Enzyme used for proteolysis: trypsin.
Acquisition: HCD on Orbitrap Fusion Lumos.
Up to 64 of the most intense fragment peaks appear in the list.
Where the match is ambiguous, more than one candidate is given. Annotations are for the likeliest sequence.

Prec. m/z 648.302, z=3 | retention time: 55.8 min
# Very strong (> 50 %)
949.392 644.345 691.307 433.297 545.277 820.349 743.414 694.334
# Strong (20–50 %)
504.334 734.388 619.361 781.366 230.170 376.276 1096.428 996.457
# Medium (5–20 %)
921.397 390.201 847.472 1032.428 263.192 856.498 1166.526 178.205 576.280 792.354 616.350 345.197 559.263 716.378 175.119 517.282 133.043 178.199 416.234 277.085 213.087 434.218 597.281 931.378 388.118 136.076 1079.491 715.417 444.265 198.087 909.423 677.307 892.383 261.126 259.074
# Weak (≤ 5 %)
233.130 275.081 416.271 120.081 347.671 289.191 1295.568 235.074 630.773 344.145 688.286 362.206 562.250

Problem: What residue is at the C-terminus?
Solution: K = lysine.

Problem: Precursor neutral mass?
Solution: 1941.884 Da; that is (m/z − 1.00728) times 3.

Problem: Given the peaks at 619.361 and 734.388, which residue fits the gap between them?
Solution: Taking the difference yields 115.027, in agreement with aspartate (D), residue mass 115.027.

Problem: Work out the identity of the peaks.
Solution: y1 376.276; y2 433.297; y3 504.334; y4 619.361; y5 734.388; y6 847.472; b1 390.201; b2 576.280; b3 691.307; b4 820.349; b5 949.392; b6 1096.428; y2-NH3 416.271; y5-H2O 716.378; b5-H2O 931.378; b6-CH4SO 1032.428; a1 362.206; a4 792.354; a5 921.397; internal-M[Oxidation]L-CO 233.130; internal-EM[Oxidation]-H2O 259.074; internal-M[Oxidation]L 261.126; internal-EM[Oxidation] 277.085; internal-LDD 344.145; imm. C(cam) 133.043; cleaved tag 230.170

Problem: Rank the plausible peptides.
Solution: [TMT6plex]-C[Carbamidomethyl]WDEEM[Oxidation]LDDAGK[TMT6plex]
Conf.: 0.99
Alternatives: none found